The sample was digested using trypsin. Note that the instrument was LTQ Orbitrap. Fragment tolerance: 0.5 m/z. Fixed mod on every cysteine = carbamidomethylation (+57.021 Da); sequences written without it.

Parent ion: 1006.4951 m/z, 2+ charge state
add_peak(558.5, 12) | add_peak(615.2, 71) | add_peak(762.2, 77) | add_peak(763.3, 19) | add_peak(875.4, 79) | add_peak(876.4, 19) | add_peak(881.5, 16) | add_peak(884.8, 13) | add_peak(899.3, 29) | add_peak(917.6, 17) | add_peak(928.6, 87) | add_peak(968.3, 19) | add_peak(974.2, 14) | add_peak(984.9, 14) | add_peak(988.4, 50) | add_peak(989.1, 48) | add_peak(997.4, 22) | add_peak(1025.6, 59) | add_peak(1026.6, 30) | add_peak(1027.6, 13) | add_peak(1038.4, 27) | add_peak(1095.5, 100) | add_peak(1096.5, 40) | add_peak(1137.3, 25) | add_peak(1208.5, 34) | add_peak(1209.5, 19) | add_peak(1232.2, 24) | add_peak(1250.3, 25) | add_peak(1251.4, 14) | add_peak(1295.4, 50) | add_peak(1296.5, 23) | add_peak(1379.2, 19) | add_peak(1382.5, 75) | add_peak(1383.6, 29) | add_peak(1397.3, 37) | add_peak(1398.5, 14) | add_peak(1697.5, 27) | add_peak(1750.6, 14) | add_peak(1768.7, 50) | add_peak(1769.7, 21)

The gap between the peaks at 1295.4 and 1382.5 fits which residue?
The difference is 87.1, which corresponds to serine (S), residue mass 87.0.

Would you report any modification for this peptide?
No, nothing to report.

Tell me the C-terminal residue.
K, lysine.

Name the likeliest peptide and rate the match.
#1 GVSSGGGQSSLGYLFGGGEAPK [0.99]

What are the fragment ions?
ion	m/z
y7	615.2
y8	762.2
y9	875.4
y10	1038.4
y11	1095.5
y12	1208.5
y13	1295.4
y14	1382.5
y19	1768.7
y19 2+	884.8
y20 2+	928.6
b12	974.2
b13	1137.3
b14	1250.3
b15	1397.3
b19	1697.5
b11-H2O	899.3
b20-H2O or y19-H2O	1750.6
p-H2O 2+	997.4
y8 M+1	763.3
y9 M+1	876.4
y11 M+1	1096.5
y12 M+1	1209.5
b14 M+1	1251.4
y13 M+1	1296.5
y14 M+1	1383.6
y19 M+1	1769.7